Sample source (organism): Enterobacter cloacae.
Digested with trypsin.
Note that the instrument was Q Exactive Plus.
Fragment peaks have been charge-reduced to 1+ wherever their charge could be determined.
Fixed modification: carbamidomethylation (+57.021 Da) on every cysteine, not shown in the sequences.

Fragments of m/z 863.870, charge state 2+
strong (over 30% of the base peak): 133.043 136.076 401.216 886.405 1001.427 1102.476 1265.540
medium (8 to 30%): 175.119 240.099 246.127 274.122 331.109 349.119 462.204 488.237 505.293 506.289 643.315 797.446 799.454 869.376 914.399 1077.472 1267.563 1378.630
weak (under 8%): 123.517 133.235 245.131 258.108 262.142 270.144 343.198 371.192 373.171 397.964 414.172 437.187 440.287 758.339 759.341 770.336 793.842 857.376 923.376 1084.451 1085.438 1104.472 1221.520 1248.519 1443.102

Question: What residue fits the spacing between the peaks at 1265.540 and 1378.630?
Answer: A residue mass of 113.084, that of leucine or isoleucine (L/I), matches the observed gap of 113.090.

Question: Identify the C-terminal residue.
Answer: Arginine, symbol R.

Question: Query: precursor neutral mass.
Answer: The neutral mass is 1725.725 Da, from (m/z − 1.00728) × 2.

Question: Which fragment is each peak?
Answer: 175.119 -> y1 +R | 401.216 -> y3 +PE | 643.315 -> y5 +NQ | 758.339 -> y6 +D | 886.405 -> y7 +Q | 1001.427 -> y8 +D | 1102.476 -> y9 +T | 1265.540 -> y10 +Y | 1378.630 -> y11 +L | 349.119 -> b3 +TSC | 462.204 -> b4 +L | 869.376 -> y7-NH3 | 1084.451 -> y9-H2O | 1085.438 -> y9-NH3 | 1248.519 -> y10-NH3 | 331.109 -> b3-H2O | 246.127 -> int CL-CO | 274.122 -> int CL | 437.187 -> int CLY | 133.043 -> Imm-C(cam) | 136.076 -> Imm-Y

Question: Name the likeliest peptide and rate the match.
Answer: TSCLYTDQDNQPER
Confidence in the match: 0.99